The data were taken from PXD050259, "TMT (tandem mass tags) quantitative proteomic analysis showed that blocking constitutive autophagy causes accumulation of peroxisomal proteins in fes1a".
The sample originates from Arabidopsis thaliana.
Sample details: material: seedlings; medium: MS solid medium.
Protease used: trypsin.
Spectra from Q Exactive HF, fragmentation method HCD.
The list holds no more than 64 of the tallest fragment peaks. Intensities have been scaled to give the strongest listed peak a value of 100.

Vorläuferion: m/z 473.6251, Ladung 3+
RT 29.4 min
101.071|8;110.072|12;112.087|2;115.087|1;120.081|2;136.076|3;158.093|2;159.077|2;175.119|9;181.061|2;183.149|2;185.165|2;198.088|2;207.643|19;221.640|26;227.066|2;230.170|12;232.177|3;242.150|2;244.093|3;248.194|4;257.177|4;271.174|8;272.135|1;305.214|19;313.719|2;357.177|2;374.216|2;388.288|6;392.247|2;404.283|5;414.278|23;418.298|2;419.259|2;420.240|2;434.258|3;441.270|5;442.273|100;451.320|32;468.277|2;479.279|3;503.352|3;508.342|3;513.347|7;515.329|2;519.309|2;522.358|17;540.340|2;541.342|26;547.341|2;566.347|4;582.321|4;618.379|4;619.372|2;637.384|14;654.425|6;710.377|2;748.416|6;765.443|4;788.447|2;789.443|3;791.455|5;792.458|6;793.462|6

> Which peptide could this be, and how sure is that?
[TMTpro]-HVLQDAK[TMTpro]
Match probability: 99%

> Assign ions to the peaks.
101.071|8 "immonium Q";110.072|12 "immonium H";112.087|2 "unassigned";115.087|1 "unassigned";120.081|2 "unassigned";136.076|3 "unassigned";158.093|2 "unassigned";159.077|2 "unassigned";175.119|9 "unassigned";181.061|2 "unassigned";183.149|2 "unassigned";185.165|2 "unassigned";198.088|2 "unassigned";207.643|19 "unassigned";221.640|26 "b1++";227.066|2 "unassigned";230.170|12 "unassigned";232.177|3 "unassigned";242.150|2 "internal LQ";244.093|3 "internal QD";248.194|4 "unassigned";257.177|4 "unassigned";271.174|8 "b2++";272.135|1 "unassigned";305.214|19 "intact tag";313.719|2 "unassigned";357.177|2 "internal LQD";374.216|2 "y4-H2O++";388.288|6 "unassigned";392.247|2 "unassigned";404.283|5 "unassigned";414.278|23 "a1";418.298|2 "unassigned";419.259|2 "unassigned";420.240|2 "unassigned";434.258|3 "unassigned";441.270|5 "unassigned";442.273|100 "b1";451.320|32 "y1";468.277|2 "unassigned";479.279|3 "unassigned";503.352|3 "unassigned";508.342|3 "unassigned";513.347|7 "a2";515.329|2 "unassigned";519.309|2 "unassigned";522.358|17 "y2";540.340|2 "unassigned";541.342|26 "b2";547.341|2 "unassigned";566.347|4 "unassigned";582.321|4 "unassigned";618.379|4 "unassigned";619.372|2 "y3-H2O";637.384|14 "y3";654.425|6 "b3";710.377|2 "unassigned";748.416|6 "y4-NH3";765.443|4 "y4";788.447|2 "unassigned";789.443|3 "unassigned";791.455|5 "unassigned";792.458|6 "unassigned";793.462|6 "unassigned"

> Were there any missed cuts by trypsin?
None.

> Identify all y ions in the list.
y1, y2, y3 and y4.

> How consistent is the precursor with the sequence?
The theoretical m/z is 473.6252, which gives an error of -0.3 ppm.

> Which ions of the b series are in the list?
b1, b2 and b3.